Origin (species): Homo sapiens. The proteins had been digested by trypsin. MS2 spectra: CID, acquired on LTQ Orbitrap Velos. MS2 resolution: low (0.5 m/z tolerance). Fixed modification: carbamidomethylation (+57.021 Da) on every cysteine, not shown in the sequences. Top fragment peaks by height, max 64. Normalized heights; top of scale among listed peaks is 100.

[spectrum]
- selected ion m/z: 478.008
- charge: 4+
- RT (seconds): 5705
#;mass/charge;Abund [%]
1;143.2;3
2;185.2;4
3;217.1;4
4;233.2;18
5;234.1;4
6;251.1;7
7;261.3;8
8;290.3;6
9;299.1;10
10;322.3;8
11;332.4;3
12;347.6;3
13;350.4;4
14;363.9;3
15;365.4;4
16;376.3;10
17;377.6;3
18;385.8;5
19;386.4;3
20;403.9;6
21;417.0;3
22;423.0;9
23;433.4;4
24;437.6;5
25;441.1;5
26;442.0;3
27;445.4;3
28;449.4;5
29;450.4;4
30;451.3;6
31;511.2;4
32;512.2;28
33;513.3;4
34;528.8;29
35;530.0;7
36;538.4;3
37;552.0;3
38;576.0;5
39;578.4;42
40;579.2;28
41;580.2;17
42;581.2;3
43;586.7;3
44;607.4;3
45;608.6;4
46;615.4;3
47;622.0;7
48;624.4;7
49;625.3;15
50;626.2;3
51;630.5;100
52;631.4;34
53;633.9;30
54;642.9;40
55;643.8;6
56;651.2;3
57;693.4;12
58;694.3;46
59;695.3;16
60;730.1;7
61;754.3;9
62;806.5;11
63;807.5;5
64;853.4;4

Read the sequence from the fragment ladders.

Precursor m/z = 478.008, charge = 4+, neutral mass = 1908.003 Da.

We read the y series from the C-terminus, starting from water plus a proton (19.018):
y? 185.2: +166.2 = unidentified residues
y? 322.3: +137.1 = H
y? 451.3: +129.0 = E
y? 580.2: +128.9 = E
y? 693.4: +113.2 = L/I
y? 806.5: +113.1 = L/I
Step from the last y ion to MH+: 1102.5 = unidentified residues

b series read N-terminus first; origin at a proton (1.007):
b? 512.2: +511.2 = unidentified residues
b? 625.3: +113.1 = L/I
b? 754.3: +129.0 = E
b? 853.4: +99.1 = V

Across the two ladders, b 853.4 to the complement of y 806.5: 250.1 = possibly H + L/I, or S + Y

From these steps alone: {511.2}LEV{250.1}LLEEH{166.2}. Any L could be I.

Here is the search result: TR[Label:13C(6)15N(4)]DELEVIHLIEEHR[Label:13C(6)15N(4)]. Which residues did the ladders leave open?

511.2 Da is TR[Label:13C(6)15N(4)]DE, whose residues add up to 511.227.
250.1 Da is IH, whose residues add up to 250.143.
166.2 Da is R[Label:13C(6)15N(4)], whose residues add up to 166.109.
The whole peptide comes to 1907.997 Da, against 1908.003 measured.

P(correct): 99%
Peak assignments: 185.2 is y1 +R[Label:13C(6)15N(4)], 322.3 is y2 +H, 451.3 is y3 +E, 580.2 is y4 +E, 693.4 is y5 +I, 806.5 is y6 +L, 528.8 is y8^2 +IH, 578.4 is y9^2 +V, 642.9 is y10^2 +E, 512.2 is b4, 625.3 is b5 +L, 754.3 is b6 +E, 853.4 is b7 +V, 633.9 is y10-18^2, 251.1 is b2-17, 513.3 is b4+i, 581.2 is y4+i, 626.2 is b5+i, 807.5 is y6+i